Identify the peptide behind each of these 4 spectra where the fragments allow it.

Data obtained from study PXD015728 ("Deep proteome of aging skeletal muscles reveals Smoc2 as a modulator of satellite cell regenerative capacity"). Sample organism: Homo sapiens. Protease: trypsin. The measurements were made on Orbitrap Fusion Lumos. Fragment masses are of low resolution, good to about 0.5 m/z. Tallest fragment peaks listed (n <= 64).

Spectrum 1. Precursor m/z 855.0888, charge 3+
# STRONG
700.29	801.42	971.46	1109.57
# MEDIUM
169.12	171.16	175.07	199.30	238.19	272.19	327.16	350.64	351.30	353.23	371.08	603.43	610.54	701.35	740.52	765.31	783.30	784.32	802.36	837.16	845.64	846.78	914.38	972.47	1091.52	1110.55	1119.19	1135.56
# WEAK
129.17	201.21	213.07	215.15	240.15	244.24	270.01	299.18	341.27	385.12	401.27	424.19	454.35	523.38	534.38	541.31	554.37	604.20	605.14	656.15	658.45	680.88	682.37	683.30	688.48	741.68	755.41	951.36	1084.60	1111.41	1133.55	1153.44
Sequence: GTPAPPGPATMMPDGTLGLTPPTTER (90%)
Fragment matches:
* 175.07 = y1
* 238.19 = b3-H2O
* 299.18 = a4
* 327.16 = b4
* 350.64 = y6++
* 401.27 = y7++
* 424.19 = b5
* 603.43 = y5
* 680.88 = b15-H2O++
* 682.37 = y6-H2O
* 683.30 = y6-NH3
* 700.29 = y6
* 701.35 = y6 isotope
* 740.52 = b16++
* 801.42 = y7
* 802.36 = y7 isotope
* 914.38 = y8
* 971.46 = y9
* 972.47 = y9 isotope
* 1084.60 = y10
* 1091.52 = b12-H2O
* 1109.57 = b12
* 1110.55 = b12 isotope
* 1119.19 = y22++

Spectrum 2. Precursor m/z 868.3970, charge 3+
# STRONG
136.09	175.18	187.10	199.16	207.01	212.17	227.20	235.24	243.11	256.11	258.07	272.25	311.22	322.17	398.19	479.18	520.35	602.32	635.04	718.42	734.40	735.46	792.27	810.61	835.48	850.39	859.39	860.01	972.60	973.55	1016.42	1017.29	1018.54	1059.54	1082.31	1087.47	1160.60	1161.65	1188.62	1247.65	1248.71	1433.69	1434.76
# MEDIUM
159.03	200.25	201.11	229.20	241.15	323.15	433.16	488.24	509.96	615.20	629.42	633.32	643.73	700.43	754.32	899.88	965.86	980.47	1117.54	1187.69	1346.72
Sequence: KAEEATEAQ(deam)EVVEATPEGAC(cam)TEPR (45%)
Fragment matches:
* 175.18 = y1
* 201.11 = y3++
* 272.25 = y2
* 643.73 = b12++
* 1016.42 = y9
* 1017.29 = y9 isotope
* 1117.54 = y10
* 1187.69 = b11
* 1188.62 = y11

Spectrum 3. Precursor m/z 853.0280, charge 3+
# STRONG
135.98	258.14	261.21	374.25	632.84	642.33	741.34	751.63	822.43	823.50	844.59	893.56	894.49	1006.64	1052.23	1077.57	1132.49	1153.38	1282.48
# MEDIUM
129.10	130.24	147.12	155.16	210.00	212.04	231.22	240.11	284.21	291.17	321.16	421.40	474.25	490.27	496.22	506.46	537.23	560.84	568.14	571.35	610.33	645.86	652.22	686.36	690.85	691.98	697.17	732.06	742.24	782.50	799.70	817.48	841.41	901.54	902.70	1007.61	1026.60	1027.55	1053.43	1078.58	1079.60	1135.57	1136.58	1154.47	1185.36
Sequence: EEDIMC(cam)MYEAEMQWKRDYK isolated at M+2 (30%)
Fragment matches:
* 129.10 = y1-H2O
* 135.98 = Y immonium
* 147.12 = y1
* 231.22 = a2
* 291.17 = y4++
* 374.25 = b3
* 642.33 = y9++

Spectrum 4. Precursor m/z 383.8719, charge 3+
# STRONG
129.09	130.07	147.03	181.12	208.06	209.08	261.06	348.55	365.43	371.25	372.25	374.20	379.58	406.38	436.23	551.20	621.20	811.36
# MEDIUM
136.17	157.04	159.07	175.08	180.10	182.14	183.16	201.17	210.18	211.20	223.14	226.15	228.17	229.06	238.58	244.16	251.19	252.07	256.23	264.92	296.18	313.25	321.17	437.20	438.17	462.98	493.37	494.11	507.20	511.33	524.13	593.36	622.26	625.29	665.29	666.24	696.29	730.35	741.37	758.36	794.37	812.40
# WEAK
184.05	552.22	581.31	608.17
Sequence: QPIDANHLNK (99%)
Fragment matches:
* 129.09 = y1-H2O
* 147.03 = y1
* 208.06 = b2-H2O
* 209.08 = b2-NH3 or y5+++
* 226.15 = b2
* 256.23 = y4++
* 261.06 = y2
* 313.25 = y5++
* 321.17 = b3-H2O
* 348.55 = y6++
* 374.20 = y3
* 406.38 = y7++
* 436.23 = b4-H2O or b8-H2O++
* 462.98 = y8++
* 511.33 = y4 or y9++
* 625.29 = y5
* 696.29 = y6
* 811.36 = y7
* 812.40 = y7 isotope